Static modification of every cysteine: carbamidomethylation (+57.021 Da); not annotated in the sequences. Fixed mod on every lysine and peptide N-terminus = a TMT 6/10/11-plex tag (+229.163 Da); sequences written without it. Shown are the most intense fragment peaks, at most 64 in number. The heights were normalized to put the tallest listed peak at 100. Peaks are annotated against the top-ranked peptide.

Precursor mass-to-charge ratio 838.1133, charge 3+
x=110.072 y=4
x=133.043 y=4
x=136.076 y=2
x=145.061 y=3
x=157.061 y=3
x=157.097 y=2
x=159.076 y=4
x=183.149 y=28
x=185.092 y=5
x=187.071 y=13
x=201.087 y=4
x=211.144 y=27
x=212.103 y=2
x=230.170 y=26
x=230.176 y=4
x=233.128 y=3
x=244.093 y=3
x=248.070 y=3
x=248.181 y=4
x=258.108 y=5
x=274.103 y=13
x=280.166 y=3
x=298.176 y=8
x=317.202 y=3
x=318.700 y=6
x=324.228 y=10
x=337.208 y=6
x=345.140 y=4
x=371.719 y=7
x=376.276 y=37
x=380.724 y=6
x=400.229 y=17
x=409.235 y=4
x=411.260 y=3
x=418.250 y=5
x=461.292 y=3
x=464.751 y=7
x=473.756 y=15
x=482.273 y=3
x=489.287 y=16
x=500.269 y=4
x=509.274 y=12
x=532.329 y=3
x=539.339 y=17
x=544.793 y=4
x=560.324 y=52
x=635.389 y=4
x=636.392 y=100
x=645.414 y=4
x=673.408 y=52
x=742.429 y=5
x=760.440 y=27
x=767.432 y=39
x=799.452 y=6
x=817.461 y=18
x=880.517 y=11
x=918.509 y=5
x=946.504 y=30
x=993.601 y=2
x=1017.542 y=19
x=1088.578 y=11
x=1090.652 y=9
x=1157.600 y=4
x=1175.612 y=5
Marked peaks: y3 (636.392), b5 (673.408), b4 (560.324), y4 (767.432), y1 (376.276), b8 (946.504), internal PI-CO (183.149), internal PI (211.144), b6 (760.440), whole tag (230.170), b9 (1017.542), b7 (817.461), y2 (539.339), b3 (489.287), internal SGE (274.103), internal GE (187.071), y5 (880.517), b10 (1088.578), internal PII (324.228), y7 (1090.652), internal SPI (298.176), y3(2+) (318.700), b7-H2O (799.452), b2 (418.250), a8 (918.509), internal GEA (258.108), b6-H2O (742.429), b11 (1175.612), internal SP (185.092), internal AS (159.076), internal SGEA (345.140), a5 (645.414), internal EA (201.087), b11-H2O (1157.600), C(cam) immonium (133.043), a4 (532.329), b1 (317.202), internal SG (145.061), a3 (461.292), internal SC (248.070), internal SPI-H2O (280.166), internal SPII (411.260), y6 (993.601), Y immonium (136.076), internal SP-CO (157.097)
Best hit: STAALSGEAASCSPIIMPYK
Match probability: 0.99
PTMs: only the fixed ones
Theoretical neutral mass: 2511.3119 Da
Measured neutral mass: 2511.318 Da
Order not fixed by the main ion series: C12-S13

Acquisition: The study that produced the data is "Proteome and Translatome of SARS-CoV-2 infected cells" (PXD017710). The analysed material came from Homo sapiens. Conditions of this sample: run type: fraction series; material: cells; fraction: 6. Cleavage enzyme: trypsin. Run on Q Exactive HF, fragmented with HCD.